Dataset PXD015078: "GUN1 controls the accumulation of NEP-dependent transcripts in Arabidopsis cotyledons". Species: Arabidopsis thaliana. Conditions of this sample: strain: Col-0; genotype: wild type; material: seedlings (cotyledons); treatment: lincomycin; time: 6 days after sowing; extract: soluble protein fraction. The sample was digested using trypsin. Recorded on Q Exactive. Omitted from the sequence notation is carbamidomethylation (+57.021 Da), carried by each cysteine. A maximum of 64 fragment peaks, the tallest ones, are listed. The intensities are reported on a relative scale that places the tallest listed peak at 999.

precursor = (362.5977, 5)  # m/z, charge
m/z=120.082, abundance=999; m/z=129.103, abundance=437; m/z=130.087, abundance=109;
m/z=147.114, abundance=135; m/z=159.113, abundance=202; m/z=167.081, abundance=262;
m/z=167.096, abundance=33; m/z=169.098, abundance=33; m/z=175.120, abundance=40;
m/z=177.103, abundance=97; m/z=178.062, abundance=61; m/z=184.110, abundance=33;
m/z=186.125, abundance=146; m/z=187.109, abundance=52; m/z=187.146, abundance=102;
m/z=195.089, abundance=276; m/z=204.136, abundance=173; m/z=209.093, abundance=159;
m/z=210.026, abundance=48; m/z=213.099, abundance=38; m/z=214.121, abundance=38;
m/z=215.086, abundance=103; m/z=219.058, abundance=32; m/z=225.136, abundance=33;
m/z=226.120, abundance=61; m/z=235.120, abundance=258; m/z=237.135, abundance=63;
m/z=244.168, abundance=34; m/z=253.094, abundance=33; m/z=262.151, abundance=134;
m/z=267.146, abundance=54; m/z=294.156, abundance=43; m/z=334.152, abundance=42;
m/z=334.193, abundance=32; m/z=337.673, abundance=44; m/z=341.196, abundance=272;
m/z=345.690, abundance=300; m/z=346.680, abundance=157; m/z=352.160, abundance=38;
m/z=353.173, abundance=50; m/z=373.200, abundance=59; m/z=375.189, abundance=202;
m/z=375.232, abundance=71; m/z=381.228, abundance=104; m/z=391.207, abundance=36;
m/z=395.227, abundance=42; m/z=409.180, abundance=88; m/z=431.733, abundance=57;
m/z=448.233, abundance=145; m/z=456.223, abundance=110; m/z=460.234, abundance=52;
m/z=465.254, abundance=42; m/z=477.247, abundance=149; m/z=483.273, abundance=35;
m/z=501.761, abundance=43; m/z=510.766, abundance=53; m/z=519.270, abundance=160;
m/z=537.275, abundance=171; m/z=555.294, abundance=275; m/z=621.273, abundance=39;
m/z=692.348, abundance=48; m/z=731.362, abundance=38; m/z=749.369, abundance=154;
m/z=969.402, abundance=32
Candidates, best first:
#1 NKPHVNVGTIGHVDHGK (prob. 0.99)
PTMs: none | Monoisotopic mass: 1807.9442 Da | Precursor error: +4.4 ppm | Explained intensity: 46% | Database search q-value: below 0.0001 | Measured neutral mass: 1807.952 Da
Matched peaks: 147.114 (y1+) | 204.136 (y2+) | 341.196 (y3+) | 456.223 (y4+) | 555.294 (y5+) | 692.348 (y6+) | 346.680 (y6++) | 749.369 (y7+) | 375.189 (y7++) | 431.733 (y8++) | 510.766 (y10++) | 345.690 (b6++) | 395.227 (b7++) | 129.103 (y1-H2O+) | 130.087 (y1-NH3+) | 186.125 (y2-H2O+) | 187.109 (y2-NH3+) | 537.275 (y5-H2O+) | 337.673 (y6-H2O++) | 731.362 (y7-H2O+) | 501.761 (y10-H2O++) | 225.136 (b2-H2O+) | 226.120 (b2-NH3+) | 460.234 (b4-NH3+) | 465.254 (b9-H2O++) | 294.156 (int GHV) | 448.233 (int PHVN)